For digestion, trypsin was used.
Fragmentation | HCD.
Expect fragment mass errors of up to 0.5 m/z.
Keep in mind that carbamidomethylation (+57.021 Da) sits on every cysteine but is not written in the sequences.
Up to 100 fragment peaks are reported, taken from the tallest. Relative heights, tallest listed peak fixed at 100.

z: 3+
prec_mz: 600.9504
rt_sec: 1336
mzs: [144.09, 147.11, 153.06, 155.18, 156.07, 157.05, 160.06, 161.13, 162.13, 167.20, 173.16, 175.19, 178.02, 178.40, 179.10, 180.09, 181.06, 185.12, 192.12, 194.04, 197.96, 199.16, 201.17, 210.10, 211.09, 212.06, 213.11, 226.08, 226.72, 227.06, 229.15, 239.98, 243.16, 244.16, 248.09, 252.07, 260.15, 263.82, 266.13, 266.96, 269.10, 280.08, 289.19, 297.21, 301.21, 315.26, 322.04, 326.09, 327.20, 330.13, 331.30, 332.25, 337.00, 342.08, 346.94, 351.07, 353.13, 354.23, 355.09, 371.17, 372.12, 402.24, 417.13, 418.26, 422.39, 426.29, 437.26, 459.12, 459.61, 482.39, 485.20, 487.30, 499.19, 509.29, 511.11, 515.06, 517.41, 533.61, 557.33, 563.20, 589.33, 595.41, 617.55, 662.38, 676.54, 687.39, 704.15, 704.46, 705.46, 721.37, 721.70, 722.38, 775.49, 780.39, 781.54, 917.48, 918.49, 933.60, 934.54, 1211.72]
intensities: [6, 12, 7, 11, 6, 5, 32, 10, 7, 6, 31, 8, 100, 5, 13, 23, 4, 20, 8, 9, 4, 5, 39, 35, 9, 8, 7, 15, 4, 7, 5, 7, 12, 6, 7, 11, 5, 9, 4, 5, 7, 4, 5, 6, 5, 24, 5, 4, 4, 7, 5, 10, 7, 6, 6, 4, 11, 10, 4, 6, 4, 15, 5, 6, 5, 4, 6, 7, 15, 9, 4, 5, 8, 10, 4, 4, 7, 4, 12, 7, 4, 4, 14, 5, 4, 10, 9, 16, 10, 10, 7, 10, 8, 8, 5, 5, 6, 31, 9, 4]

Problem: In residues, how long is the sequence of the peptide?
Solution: Length: 17 residues.

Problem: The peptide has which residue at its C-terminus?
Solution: That is lysine (K).

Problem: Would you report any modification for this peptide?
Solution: No modifications to list.

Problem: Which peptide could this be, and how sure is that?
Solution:
1. AEEPQQQNTASTNSPAK 0.98

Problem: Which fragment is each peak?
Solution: {"b2": 201.17, "a2": 173.16, "y3": 315.26, "y7": 704.46, "y4": 402.24, "y1": 147.11, "y7-NH3": 687.39, "y8": 775.49, "b3": 330.13, "y3-H2O": 297.21}

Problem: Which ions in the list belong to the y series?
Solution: y1, y3, y4, y7 and y8.

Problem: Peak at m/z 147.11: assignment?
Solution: m/z 147.11 is y1: the last residue (K), charge 1+.